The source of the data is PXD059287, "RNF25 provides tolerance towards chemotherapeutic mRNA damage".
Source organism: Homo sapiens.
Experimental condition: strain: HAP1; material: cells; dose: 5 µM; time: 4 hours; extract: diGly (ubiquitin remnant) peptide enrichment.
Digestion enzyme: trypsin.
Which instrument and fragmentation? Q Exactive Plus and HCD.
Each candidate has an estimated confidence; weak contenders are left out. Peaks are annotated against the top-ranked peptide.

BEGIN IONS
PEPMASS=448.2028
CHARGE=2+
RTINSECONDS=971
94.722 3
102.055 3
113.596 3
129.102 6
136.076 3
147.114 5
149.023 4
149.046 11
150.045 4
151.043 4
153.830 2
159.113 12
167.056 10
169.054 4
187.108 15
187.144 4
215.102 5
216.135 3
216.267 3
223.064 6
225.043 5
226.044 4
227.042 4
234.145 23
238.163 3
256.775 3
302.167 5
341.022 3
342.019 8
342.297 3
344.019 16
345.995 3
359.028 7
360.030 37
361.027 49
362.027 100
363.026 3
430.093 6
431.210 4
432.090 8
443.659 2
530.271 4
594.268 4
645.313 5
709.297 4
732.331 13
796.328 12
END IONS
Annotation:
  302.167 y2+ +M[+15.9949]K[+8.0142]
  431.210 y3+ +E
  594.268 y4+ +Y
  709.297 y5+ +D
  796.328 y6+ +S
  187.108 b2+ +VS
  238.163 y2-CH4SO+
  530.271 y4-CH4SO+
  732.331 y6-CH4SO+
  159.113 a2+
  102.055 imm(E)
  136.076 imm(Y)
Candidate sequences:
#1 VSDYEM[+15.9949]K[+8.0142], probability 85%
PTMs: oxidation on M6 and a heavy SILAC label on K7
Theoretical neutral mass: 894.3884 Da
Explained intensity: 18%
Backbone bonds with an ion: 5 of 6
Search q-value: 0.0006
Protein: Proliferating cell nuclear antigen (PCNA, P12004)
Position in protein: 111-117
Observed mass: 894.391 Da
Order taken from the database: M6-K7